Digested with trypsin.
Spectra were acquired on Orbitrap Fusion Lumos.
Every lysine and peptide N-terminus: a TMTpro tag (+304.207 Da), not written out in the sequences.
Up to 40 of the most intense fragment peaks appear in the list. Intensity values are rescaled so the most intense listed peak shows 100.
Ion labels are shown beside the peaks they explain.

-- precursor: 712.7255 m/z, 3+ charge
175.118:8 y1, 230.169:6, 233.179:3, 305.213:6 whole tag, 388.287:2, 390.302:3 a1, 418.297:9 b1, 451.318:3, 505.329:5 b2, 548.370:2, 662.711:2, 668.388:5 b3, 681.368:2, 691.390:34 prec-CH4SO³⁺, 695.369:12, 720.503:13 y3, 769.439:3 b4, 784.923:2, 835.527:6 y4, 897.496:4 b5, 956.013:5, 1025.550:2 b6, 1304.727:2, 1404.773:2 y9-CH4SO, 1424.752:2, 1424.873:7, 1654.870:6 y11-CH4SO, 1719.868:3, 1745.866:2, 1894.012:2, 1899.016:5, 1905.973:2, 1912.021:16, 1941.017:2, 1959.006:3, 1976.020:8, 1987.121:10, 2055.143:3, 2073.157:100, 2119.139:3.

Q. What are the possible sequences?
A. LSYTQQM[Oxidation]EDLKR
P(correct): 99%

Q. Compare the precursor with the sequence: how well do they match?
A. theoretical_mz=712.7253; error=+0.2 ppm.